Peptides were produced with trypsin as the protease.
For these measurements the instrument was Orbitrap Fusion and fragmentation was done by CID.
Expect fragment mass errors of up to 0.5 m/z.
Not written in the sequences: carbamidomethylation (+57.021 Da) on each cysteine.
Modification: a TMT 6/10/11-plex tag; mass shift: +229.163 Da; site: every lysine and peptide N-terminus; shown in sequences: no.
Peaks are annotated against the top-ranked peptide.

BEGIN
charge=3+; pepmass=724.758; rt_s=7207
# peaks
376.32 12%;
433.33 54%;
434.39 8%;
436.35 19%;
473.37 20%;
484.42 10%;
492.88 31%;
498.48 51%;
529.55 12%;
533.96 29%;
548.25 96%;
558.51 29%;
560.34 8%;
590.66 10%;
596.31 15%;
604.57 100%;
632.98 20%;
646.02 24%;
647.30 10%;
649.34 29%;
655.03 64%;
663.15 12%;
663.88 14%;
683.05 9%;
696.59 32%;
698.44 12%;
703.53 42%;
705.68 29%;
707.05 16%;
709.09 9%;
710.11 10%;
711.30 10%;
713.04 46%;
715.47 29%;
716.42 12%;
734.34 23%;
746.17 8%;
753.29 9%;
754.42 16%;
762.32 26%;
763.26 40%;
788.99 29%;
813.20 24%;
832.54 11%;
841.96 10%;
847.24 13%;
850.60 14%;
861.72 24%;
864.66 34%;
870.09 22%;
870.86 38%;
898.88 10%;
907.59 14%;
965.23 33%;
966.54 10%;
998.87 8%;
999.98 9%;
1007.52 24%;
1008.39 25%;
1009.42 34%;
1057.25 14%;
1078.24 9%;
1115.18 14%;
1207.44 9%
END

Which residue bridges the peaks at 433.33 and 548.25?
The step is 114.92; aspartate (D) has residue mass 115.03 and matches it.

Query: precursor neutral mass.
2171.252 Da. Working: subtract the proton mass 1.00728 from the m/z, then multiply by 3.

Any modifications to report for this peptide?
None.

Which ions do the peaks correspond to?
376.32 -> y1 | 433.33 -> y2 | 548.25 -> y3 | 649.34 -> y4 | 763.26 -> y5 | 864.66 -> y6 | 965.23 -> y7 | 734.34 -> b2 | 498.48 -> b4^2 | 604.57 -> b6^2 | 655.03 -> b7^2 | 705.68 -> b8^2 | 762.32 -> b9^2 | 813.20 -> b10^2 | 870.86 -> b11^2 | 898.88 -> b12^2 | 746.17 -> y5-NH3 | 696.59 -> b8-H2O^2 | 434.39 -> y2+i

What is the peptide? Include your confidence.
KFFNVLTTNTDGK
Confidence: very strong

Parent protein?
Gamma-glutamyl hydrolase (GGH, Q92820), residues 212 to 224.

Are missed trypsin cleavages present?
After K1; 1 in total.